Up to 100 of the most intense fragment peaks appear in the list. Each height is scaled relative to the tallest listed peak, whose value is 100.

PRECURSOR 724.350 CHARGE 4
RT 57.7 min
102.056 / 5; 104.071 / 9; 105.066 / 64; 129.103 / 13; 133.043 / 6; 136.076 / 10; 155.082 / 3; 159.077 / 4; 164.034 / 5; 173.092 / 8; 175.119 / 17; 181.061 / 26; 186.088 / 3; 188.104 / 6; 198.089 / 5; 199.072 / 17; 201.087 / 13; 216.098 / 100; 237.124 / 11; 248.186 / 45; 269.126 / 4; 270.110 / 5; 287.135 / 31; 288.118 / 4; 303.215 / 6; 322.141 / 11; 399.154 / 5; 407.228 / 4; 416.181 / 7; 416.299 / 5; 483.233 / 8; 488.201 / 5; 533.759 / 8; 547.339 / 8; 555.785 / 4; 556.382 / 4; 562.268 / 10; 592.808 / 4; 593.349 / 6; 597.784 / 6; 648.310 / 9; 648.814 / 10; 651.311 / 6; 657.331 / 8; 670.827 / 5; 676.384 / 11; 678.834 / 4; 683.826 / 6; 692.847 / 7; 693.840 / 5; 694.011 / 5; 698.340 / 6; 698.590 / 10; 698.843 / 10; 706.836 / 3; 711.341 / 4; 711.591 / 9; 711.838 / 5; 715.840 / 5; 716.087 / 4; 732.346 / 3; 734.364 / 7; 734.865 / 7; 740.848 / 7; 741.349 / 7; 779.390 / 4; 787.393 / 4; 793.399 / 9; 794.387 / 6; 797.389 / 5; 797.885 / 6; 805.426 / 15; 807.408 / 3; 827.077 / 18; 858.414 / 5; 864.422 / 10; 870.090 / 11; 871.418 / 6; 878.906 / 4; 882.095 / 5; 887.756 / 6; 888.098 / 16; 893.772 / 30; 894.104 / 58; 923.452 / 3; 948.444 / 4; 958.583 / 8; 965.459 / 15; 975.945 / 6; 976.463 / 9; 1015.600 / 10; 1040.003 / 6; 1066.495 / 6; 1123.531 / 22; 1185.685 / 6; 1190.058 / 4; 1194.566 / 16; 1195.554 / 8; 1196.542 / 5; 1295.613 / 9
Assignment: SQAETGEIKGHYLNATAGTC(+57.02)EEMLKR 0.99
Elemental formula: C120H196N36O43S2; Explained intensity: 58%; Bond coverage: 19 of 25; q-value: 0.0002; Species: Marchantia polymorpha
Peak identities: 102.056 is imm. E, 133.043 is imm. C(cam), 136.076 is imm. Y, 155.082 is AT-H2O internal, 159.077 is TG internal, 173.092 is AT internal, 175.119 is y1, 186.088 is NA internal, 188.104 is a2, 198.089 is b2-H2O, 199.072 is b2-NH3, 201.087 is AE internal, 216.098 is b2, 269.126 is b3-H2O, 270.110 is b3-NH3, 287.135 is b3, 288.118 is ETG internal, 303.215 is y2, 399.154 is b4-NH3, 416.181 is b4, 416.299 is y3, 483.233 is y7^2, 533.759 is y8^2, 547.339 is y4, 562.268 is y9^2, 597.784 is y10^2, 648.310 is y11^2, 648.814 is y11^2 M+1, 651.311 is b12^2, 676.384 is y5, 683.826 is y12^2, 698.843 is b13-H2O^2, 732.346 is y13-NH3^2, 740.848 is y13^2, 741.349 is y13^2 M+1, 793.399 is y21^3, 797.389 is y14^2, 797.885 is y14^2 M+1, 805.426 is y6, 827.077 is y22^3, 870.090 is y23^3, 893.772 is y24^3, 894.104 is y24^3 M+1, 965.459 is y7, 1040.003 is y18^2, 1066.495 is y8, 1123.531 is y9, 1194.566 is y10, 1295.613 is y11

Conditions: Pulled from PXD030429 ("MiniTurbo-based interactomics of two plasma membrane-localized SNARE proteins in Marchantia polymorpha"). Biological source: Marchantia polymorpha. Proteins were subjected to digestion with trypsin. Recorded with HCD fragmentation (instrument: Q Exactive).